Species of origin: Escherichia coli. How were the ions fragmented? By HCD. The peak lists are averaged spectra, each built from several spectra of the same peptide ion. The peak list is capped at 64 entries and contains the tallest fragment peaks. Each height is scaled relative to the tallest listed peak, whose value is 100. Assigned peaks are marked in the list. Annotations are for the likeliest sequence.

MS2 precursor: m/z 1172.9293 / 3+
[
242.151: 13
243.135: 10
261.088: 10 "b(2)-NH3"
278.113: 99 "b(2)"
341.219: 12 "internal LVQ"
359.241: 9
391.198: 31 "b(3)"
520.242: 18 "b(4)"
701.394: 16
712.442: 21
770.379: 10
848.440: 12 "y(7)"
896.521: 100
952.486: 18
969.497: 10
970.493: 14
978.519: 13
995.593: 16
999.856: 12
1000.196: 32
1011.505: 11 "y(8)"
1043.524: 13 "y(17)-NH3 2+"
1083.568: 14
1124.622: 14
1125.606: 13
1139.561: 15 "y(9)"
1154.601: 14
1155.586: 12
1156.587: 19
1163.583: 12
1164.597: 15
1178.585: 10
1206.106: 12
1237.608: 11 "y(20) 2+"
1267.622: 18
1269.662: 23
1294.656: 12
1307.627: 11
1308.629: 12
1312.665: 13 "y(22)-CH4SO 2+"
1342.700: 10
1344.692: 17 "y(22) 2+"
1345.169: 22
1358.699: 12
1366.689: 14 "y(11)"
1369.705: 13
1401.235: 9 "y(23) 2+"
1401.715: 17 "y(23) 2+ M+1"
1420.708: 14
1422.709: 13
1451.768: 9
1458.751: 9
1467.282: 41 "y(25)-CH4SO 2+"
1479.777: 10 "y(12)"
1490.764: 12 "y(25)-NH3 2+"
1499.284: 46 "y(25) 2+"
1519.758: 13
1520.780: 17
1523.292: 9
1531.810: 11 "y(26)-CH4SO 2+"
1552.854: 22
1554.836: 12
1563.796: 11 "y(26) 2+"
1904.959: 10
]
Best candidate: YNIEPVITLSHFEM[Oxidation]PLHLVQQYGSWTNRK, probable
Theoretical neutral mass: 3515.7660 Da
Matched intensity: 39%
Cleavages seen: 11 of 28
Protein match: 6-phospho-beta-glucosidase BglA (bglA, Q46829)
Residues: 124-152
Protein's organism: Escherichia coli
Stretches of unproven order: Y1-N2, P5-V6, T8-L9, S10-H17, V19-Q20, G23-K29